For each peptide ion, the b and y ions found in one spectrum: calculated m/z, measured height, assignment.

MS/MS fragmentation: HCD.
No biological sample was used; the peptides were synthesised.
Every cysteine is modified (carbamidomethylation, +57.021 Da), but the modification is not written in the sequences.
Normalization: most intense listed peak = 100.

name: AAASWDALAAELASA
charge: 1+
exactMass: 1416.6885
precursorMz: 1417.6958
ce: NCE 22
mz: [602.257, 632.325, 673.294, 745.409, 786.378, 816.446, 857.415, 928.452, 1057.495, 1170.579, 1241.616, 1328.648]
intensity: [4, 7, 8, 6, 42, 5, 50, 41, 94, 99, 100, 48]
annotation: ["b(6)", "y(7)", "b(7)", "y(8)", "b(8)", "y(9)", "b(9)", "b(10)", "b(11)", "b(12)", "b(13)", "b(14)"]

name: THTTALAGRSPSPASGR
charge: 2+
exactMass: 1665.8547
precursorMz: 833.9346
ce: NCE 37
mz: [175.119, 239.114, 340.162, 487.262, 512.246, 625.330, 671.347, 714.881, 758.379, 783.411, 909.490]
intensity: [22, 100, 15, 14, 13, 8, 20, 12, 21, 14, 9]
annotation: ["y(1)", "b(2)", "b(3)", "y(5)", "b(5)", "b(6)", "y(7)", "y(15)++", "y(8)", "y(16)++", "b(9)"]

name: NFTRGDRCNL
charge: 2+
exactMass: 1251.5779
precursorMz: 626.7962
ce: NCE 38
mz: [262.119, 424.212, 445.717, 504.227, 519.267, 561.249, 677.304, 691.316, 734.325, 1121.490]
intensity: [70, 36, 14, 23, 33, 33, 17, 88, 100, 18]
annotation: ["b(2)", "b(7)++", "y(7)++", "b(8)++", "b(4)", "b(9)++", "y(5)", "b(6)", "y(6)", "b(9)"]

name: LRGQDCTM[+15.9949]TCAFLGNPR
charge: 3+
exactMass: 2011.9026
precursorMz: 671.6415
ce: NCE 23
mz: [175.119, 272.172, 278.664, 352.198, 386.215, 443.236, 467.732, 489.710, 518.256, 540.234, 556.320, 570.299, 620.249, 655.768, 703.389, 729.302, 774.426, 785.844, 831.378, 934.456, 978.413, 1035.504]
intensity: [16, 50, 13, 13, 13, 100, 14, 19, 10, 25, 98, 14, 13, 56, 97, 40, 75, 29, 18, 44, 20, 36]
annotation: ["y(1)", "y(2)", "y(5)++", "y(6)++", "y(3)", "y(4)", "y(8)++", "b(8)++", "y(9)++", "b(9)++", "y(5)", "b(5)", "b(10)++", "b(11)++", "y(6)", "b(12)++", "y(7)", "b(13)++", "b(7)", "y(8)", "b(8)", "y(9)"]

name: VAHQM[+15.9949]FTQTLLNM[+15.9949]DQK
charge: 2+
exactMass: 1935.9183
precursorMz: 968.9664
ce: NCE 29
mz: [147.113, 275.171, 308.172, 390.198, 436.230, 537.234, 583.266, 587.290, 651.277, 730.334, 764.361, 774.371, 815.384, 831.382, 877.445, 883.914, 919.432, 959.440, 978.492, 1060.488, 1106.551, 1173.572, 1207.599, 1286.656, 1354.667, 1400.699, 1501.703, 1629.761, 1662.761]
intensity: [12, 60, 100, 27, 54, 27, 28, 28, 71, 27, 37, 8, 8, 19, 16, 67, 14, 23, 25, 15, 15, 26, 23, 29, 25, 8, 24, 12, 8]
annotation: ["y(1)", "y(2)", "b(3)", "y(3)", "b(4)", "y(4)", "b(5)", "b(10)++", "y(5)", "b(6)", "y(6)", "b(13)++", "y(13)++", "b(7)", "y(7)", "y(14)++", "y(15)++", "b(8)", "y(8)", "b(9)", "y(9)", "b(10)", "y(10)", "b(11)", "y(11)", "b(12)", "y(12)", "y(13)", "b(14)"]

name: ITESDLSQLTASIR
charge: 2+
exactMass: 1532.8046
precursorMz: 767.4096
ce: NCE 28
mz: [175.119, 215.139, 288.203, 344.182, 375.235, 431.214, 446.272, 546.241, 547.320, 595.822, 659.325, 660.404, 710.868, 746.357, 788.462, 874.415, 875.495, 987.499, 988.579, 1088.547, 1103.605, 1159.584, 1190.638, 1319.680, 1420.728]
intensity: [10, 21, 5, 4, 18, 3, 24, 22, 46, 1, 7, 35, 6, 2, 37, 6, 100, 4, 37, 1, 29, 1, 54, 43, 12]
annotation: ["y(1)", "b(2)", "y(2)", "b(3)", "y(3)", "b(4)", "y(4)", "b(5)", "y(5)", "y(11)++", "b(6)", "y(6)", "y(13)++", "b(7)", "y(7)", "b(8)", "y(8)", "b(9)", "y(9)", "b(10)", "y(10)", "b(11)", "y(11)", "y(12)", "y(13)"]

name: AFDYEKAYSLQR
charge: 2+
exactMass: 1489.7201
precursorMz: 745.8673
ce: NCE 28
mz: [175.119, 219.113, 303.178, 334.140, 416.262, 433.248, 497.203, 497.769, 503.294, 579.301, 626.246, 636.815, 666.357, 710.349, 737.394, 754.341, 825.378, 865.489, 988.441, 994.532, 1075.473, 1157.595, 1188.557, 1272.622, 1316.616]
intensity: [11, 13, 5, 43, 6, 8, 8, 4, 27, 42, 15, 49, 44, 20, 100, 5, 17, 59, 8, 36, 2, 13, 2, 18, 2]
annotation: ["y(1)", "b(2)", "y(2)", "b(3)", "y(3)", "y(7)++", "b(4)", "y(8)++", "y(4)", "y(9)++", "b(5)", "y(10)++", "y(5)", "y(11)++", "y(6)", "b(6)", "b(7)", "y(7)", "b(8)", "y(8)", "b(9)", "y(9)", "b(10)", "y(10)", "b(11)"]